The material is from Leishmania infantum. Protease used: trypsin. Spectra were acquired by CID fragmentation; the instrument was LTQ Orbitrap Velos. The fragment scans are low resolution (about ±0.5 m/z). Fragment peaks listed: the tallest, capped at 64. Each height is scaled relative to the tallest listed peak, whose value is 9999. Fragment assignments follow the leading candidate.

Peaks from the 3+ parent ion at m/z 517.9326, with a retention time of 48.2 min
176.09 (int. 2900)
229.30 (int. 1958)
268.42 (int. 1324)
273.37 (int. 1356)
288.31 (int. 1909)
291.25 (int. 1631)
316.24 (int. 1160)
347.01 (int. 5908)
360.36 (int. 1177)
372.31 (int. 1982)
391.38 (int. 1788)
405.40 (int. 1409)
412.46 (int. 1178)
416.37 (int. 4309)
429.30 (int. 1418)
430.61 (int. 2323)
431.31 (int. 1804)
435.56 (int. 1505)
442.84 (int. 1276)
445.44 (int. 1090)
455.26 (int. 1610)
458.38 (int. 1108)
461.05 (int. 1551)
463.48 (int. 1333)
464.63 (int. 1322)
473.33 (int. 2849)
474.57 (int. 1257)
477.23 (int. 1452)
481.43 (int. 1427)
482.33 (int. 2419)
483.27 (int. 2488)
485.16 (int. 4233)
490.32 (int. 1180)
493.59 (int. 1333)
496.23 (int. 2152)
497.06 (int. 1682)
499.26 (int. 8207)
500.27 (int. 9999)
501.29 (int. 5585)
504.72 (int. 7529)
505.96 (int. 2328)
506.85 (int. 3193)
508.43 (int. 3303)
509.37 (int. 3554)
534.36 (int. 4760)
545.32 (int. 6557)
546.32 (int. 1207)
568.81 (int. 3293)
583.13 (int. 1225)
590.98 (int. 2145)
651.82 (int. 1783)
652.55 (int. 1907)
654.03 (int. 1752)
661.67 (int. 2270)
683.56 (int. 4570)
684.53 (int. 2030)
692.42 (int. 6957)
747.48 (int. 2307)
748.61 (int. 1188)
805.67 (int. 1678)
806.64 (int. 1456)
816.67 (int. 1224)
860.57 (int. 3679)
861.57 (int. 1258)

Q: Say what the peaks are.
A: y4 2+ or a3 at 273.37, y2 at 288.31, y5 2+ at 347.01, b4 at 372.31, y3 at 416.37, y7 2+ at 461.05, b5 at 485.16, b9 2+ at 504.72, y8 2+ at 534.36, y4 at 545.32, y4 isotope at 546.32, b10 2+ at 568.81, y9 2+ at 590.98, y11 2+ at 683.56, y5 at 692.42, b7 at 747.48, b7 isotope at 748.61, y6 at 805.67, b8 at 860.57, b8 isotope at 861.57

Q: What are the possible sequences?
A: DANAIFDLFEQLR, confident

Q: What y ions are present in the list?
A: y2, y3, y4, y5, y6, y7, y8, y9 and y11.

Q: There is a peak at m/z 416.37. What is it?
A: m/z 416.37 = y3; the last 3 residues (QLR), charge 1+.